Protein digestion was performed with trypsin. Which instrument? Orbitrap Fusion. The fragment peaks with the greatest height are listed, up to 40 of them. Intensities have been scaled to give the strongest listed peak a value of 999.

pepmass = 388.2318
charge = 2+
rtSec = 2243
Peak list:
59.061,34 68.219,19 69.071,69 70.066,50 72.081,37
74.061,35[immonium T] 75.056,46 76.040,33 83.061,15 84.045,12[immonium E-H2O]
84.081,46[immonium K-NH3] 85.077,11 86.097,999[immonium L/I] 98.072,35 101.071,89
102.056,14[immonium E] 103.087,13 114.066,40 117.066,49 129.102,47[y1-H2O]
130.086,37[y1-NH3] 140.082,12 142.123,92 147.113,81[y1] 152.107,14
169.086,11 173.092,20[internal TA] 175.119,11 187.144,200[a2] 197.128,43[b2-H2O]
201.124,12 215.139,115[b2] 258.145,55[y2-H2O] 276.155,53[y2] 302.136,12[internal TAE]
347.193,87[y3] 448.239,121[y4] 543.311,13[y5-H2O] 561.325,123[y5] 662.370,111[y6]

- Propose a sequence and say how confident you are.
  1. ITITAEK (confidence 0.99)

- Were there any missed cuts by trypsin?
  No site was missed.